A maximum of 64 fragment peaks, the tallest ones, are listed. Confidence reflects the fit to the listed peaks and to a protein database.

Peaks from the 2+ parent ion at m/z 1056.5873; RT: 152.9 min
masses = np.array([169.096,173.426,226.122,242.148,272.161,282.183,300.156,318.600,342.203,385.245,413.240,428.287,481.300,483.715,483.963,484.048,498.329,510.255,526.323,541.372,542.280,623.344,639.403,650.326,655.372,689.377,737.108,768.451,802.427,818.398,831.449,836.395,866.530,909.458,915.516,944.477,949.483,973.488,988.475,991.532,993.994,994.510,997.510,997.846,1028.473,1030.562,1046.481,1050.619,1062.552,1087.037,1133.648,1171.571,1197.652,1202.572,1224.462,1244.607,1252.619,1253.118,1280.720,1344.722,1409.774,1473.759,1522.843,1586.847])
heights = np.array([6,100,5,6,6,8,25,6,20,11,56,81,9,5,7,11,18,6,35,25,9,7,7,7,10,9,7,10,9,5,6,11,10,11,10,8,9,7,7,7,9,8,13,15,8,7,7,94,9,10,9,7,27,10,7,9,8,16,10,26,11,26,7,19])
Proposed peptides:
  LLDAIIEFM[Oxidation]PSPLDIPAIK (confident)
Calculated monoisotopic mass: 2111.1588 Da; Error: +0.6 ppm; Matched intensity: 59%; Bonds covered: 10 of 18; Source protein: Elongation factor G (fusA, C0D873); Species: [Clostridium] asparagiforme; Neutral mass: 2111.160 Da; Order not fixed by the main ion series: L1-D3, P10-S11, P12-D14, P16-K19
Annotation: 1050.619 (y10), 428.287 (y4), 413.240 (b4), 526.323 (b5), 1197.652 (y11), 1344.722 (y12), 1473.759 (y13), 541.372 (y5), 300.156 (internal LDA), 342.203 (b3), 1586.847 (y14), 498.329 (a5), 1409.774 (y13-CH4SO), 385.245 (a4), 768.451 (b7), 866.530 (y8), 915.516 (b8), 1280.720 (y12-CH4SO), 1133.648 (y11-CH4SO), 1062.552 (b9), 282.183 (internal IPA), 639.403 (b6), 1522.843 (y14-CH4SO), 991.532 (y18-NH3++), 623.344 (internal PSPLDI), 510.255 (internal PSPLD), 169.096 (internal PA)

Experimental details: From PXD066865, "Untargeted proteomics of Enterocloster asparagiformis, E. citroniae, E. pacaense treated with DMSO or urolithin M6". Conditions of this sample: material: cell lysate; treatment: vehicle (DMSO); time: 4 h. Peptides were generated by digestion with trypsin. The mass spectrometer used for acquisition was Orbitrap Fusion.